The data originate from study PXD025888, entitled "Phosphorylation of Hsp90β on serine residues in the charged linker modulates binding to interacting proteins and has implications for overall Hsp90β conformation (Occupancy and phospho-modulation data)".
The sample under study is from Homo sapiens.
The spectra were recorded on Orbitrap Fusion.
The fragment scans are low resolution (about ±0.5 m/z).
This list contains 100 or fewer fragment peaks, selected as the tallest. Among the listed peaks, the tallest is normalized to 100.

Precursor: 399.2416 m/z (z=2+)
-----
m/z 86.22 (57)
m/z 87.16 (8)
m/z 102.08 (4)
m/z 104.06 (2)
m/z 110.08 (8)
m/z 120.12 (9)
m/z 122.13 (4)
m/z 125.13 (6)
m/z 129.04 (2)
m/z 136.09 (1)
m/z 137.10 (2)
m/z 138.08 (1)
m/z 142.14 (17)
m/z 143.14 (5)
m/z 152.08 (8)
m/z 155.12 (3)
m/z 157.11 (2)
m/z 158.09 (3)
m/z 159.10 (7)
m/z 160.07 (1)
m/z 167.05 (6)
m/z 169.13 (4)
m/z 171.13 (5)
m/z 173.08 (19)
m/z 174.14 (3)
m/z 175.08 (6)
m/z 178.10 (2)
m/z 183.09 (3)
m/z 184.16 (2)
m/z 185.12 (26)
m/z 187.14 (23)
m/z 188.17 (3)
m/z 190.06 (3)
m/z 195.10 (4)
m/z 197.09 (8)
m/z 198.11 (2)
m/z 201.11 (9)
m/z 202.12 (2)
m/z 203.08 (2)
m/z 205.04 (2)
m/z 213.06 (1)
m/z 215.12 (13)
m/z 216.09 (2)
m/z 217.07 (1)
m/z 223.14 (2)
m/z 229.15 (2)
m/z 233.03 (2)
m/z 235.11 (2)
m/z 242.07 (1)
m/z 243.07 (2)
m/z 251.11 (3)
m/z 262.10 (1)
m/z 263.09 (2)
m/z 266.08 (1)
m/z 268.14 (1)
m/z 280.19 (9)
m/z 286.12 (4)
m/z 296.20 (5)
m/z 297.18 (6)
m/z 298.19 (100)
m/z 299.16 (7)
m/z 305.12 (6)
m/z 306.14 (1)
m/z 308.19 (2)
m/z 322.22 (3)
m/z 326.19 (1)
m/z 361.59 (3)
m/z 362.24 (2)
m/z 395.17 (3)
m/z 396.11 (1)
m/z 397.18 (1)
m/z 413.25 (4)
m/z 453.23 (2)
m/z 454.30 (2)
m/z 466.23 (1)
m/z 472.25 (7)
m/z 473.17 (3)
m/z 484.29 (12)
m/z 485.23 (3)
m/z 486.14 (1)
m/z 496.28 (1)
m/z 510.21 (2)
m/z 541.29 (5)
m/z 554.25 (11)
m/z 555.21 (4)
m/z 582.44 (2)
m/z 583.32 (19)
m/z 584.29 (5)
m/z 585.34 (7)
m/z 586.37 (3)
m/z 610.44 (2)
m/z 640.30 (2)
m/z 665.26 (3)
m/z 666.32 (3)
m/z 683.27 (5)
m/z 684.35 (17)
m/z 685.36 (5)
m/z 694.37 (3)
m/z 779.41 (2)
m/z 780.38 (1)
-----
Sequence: LTVADIR[+10.0083] [near certain, 99%]
Chemical formula: C28[13C]6H62N6[15N]4O11; Calculated mass: 796.4682 Da; Bonds covered: 6 of 6; Residues whose order the peaks leave open: none
Assignments:
185.12,y1
298.19,y2
413.25,y3
484.29,y4
583.32,y5
684.35,y6
215.12,b2
167.05,y1-18
280.19,y2-18
395.17,y3-18
666.32,y6-18
197.09,b2-18
296.20,b3-18
187.14,a2
286.12,a3
472.25,a5
585.34,a6
485.23,y4 iso1
584.29,y5 iso1
685.36,y6 iso1